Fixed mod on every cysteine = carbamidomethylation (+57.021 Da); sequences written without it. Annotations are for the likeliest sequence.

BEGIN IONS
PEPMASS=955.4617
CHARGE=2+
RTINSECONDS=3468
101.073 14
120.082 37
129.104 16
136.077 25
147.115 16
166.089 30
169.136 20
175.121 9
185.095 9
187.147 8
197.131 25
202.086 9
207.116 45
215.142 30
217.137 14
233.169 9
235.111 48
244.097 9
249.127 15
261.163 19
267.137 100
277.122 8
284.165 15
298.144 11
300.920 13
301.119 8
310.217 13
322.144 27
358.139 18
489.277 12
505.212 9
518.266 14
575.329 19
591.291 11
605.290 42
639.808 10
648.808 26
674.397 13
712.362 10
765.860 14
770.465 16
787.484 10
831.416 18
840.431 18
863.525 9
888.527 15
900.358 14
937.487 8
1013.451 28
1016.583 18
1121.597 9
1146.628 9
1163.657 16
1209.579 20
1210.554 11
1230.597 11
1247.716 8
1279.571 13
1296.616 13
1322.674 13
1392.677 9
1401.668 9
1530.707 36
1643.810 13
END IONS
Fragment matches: 166.089 -> y1+, 267.137 -> y2+, 1279.571 -> y11+, 235.111 -> b2+, 322.144 -> b3+, 518.266 -> b5+, 1230.597 -> b11+, 1401.668 -> b13+, 1530.707 -> b14+, 765.860 -> b14++, 249.127 -> y2-H2O+, 207.116 -> a2+, 284.165 -> internal SPV, 301.119 -> internal EGN, 310.217 -> internal PVI, 120.082 -> imm F
Match: SFSPVITMHTEGNEITF
Match confidence: firm
Molecular formula: C85H128N20O28S; Theoretical neutral mass: 1908.8928 Da; Intensity explained: 38%; Protein match: Large ribosomal subunit protein uL6 (rplF, A0AAW9K4H2); Protein positions: 36-52; Organism: Carnobacterium maltaromaticum; Neutral mass: 1908.909 Da; Residues the ladder does not order: S1-F2, P4-V5, T7-E11, G12-N13

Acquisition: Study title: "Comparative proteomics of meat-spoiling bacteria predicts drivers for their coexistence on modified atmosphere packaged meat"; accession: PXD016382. Sample conditions: material: bacterial cells; medium: meat simulation medium; time: exponential growth phase. Protease for the digest: trypsin. The mass spectrometer used was Q Exactive HF-X, with HCD as the fragmentation method.